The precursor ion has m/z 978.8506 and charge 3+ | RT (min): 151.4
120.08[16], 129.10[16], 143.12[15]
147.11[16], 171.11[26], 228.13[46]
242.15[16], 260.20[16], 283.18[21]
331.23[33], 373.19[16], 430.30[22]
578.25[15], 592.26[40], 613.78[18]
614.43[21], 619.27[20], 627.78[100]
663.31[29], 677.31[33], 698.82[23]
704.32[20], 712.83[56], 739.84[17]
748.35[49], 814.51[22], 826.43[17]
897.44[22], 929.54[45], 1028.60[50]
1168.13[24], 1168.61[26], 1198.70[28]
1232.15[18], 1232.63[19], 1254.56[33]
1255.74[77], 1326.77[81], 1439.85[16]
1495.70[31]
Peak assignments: 147.11 [y1]; 260.20 [y2]; 331.23 [y3]; 430.30 [y4]; 614.43 [y6]; 814.51 [y8]; 929.54 [y9]; 1028.60 [y10]; 1198.70 [y12]; 1255.74 [y13]; 1326.77 [y14]; 1439.85 [y15]; 1168.13 [y24²⁺]; 1232.15 [y25²⁺]; 171.11 [b2]; 228.13 [b3]; 1254.56 [b12]; 1495.70 [b15]; 129.10 [y1-H2O]; 143.12 [a2]; 242.15 [int(LQ)]; 373.19 [int(MLQ)]; 120.08 [imm F]
Peptide candidates: {"VAGMLQNFEGNAVAAIAGGLVDAEALVALK, carrying a sodium ion in place of a proton (+21.982 Da) at an undetermined site": "90%"}
From protein: NADH-ubiquinone oxidoreductase 75 kDa subunit, mitochondrial (Ndufs1, Q91VD9)

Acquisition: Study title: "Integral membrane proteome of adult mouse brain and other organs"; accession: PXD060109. This one is from Mus musculus. The sample: genotype: wild type; material: kidney; extract: integral membrane fraction (carbonate-extracted); time: adult. The peptides come from proteins digested with trypsin.